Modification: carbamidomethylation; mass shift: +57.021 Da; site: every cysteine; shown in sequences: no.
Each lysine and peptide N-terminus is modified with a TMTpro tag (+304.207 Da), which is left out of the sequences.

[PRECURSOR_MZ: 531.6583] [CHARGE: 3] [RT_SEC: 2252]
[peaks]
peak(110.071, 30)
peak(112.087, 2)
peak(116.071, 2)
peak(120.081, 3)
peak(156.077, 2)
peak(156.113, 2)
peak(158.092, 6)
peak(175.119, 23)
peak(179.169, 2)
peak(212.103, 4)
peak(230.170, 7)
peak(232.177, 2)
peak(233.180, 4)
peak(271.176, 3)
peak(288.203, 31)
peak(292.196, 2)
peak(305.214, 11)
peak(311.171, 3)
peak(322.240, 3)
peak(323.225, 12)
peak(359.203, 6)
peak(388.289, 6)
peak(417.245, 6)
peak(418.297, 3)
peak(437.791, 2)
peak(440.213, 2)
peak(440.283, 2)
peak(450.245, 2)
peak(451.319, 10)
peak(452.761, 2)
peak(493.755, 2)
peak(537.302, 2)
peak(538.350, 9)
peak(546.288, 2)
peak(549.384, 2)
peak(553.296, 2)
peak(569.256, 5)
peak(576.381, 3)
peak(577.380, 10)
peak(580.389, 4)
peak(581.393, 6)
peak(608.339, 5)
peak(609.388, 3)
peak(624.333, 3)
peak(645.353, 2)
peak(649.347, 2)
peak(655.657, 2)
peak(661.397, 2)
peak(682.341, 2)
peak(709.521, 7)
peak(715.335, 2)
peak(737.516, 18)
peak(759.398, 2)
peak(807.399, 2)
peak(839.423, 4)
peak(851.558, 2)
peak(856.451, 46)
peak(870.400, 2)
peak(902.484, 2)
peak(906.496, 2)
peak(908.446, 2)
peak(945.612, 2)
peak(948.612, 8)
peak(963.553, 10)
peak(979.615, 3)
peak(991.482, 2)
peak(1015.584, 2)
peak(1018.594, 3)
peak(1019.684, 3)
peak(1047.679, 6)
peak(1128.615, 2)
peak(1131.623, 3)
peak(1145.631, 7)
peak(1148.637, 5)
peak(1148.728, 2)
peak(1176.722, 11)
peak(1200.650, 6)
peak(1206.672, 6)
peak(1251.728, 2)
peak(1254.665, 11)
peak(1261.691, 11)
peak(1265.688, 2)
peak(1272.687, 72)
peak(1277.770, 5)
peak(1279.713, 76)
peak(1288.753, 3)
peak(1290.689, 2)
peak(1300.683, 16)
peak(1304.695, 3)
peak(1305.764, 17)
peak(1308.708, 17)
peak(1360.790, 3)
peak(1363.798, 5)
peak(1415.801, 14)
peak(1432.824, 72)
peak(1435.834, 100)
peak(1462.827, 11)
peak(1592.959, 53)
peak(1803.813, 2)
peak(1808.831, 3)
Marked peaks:
y1 +R 175.119
y2 +I 288.203
y3 +E 417.245
y4 +E 546.288
y5 +V 645.353
y6 +N 759.398
y7 +P 856.451
b1 +K 737.516
b3 +PN 948.612
b4 +V 1047.679
b5 +E 1176.722
b6 +E 1305.764
y1-17 158.092
y2-17 271.176
y7-17 839.423
a1 709.521
a4 1019.684
a5 1148.728
a6 1277.770
parent 1592.959
int(PNV) 311.171
int(PNVE) 440.213
int(PNVEE) 569.256
int(PNVEEI) 682.341
R-17 immonium 112.087
whole tag 305.214
Possible sequences:
1. KPNVEEIR (0.99)
PTMs: only the fixed ones
Theoretical neutral mass: 1591.9543 Da
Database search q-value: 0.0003
Protein match: Rho GTPase-activating protein 39 (Arhgap39, A6HSD4)
Protein positions: 895-902
Organism: Rattus norvegicus

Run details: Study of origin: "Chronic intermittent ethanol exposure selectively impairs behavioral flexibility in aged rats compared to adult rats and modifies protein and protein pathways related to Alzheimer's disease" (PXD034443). The sample was sourced from Rattus norvegicus. Conditions of this sample: material: hippocampus; time: aged (70 weeks old at start); tmt mix: ethanol gavage and water gavage rats; fraction: 17. Cleavage enzyme: trypsin. MS used: Q Exactive HF.